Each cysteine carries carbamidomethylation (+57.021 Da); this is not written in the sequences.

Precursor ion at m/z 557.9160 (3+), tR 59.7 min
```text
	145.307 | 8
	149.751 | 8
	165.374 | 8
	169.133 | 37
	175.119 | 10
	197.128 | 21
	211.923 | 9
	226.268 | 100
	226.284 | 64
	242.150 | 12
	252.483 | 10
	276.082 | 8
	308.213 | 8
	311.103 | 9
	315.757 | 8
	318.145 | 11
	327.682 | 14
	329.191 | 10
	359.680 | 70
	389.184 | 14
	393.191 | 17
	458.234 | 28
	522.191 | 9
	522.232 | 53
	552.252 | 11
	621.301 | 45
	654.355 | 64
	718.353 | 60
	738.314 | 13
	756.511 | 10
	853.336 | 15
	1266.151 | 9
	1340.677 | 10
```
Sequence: AGLM(+15.99)YADDTPVEAM(+15.99)R (firm, 99%)
Modified residues: oxidation on M4 and oxidation on M14
Monoisotopic mass: 1670.7280 Da
Error: -1.1 ppm
Share of listed intensity explained: 66%
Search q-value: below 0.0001
Source protein: glutamate--tRNA ligase (CHLRE_11g467547v5, A8JF35)
Protein positions: 322-336
Neutral mass: 1670.726 Da
Residues the ladder does not order: A1-L3, A6-D7, A13-M14
Peaks accounted for:
169.133,internal-PV-CO
175.119,y1
197.128,internal-PV
242.150,b3
311.103,internal-M(+15.99)Y
318.145,internal-GLM(+15.99)
327.682,y6-CH4SO^2+
329.191,y3-CH4SO
359.680,y6^2+
389.184,b4
393.191,y3
458.234,y4-CH4SO
522.232,y4
552.252,b5
621.301,y5
654.355,y6-CH4SO
718.353,y6
738.314,b7
853.336,b8

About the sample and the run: The study's record names Synechocystis sp. PCC 6803 and Chlamydomonas reinhardtii. Conditions of this sample: extract: co-immunoprecipitation eluate, in-gel trypsin digest. Proteolysis: trypsin. Fragmentation was done with HCD.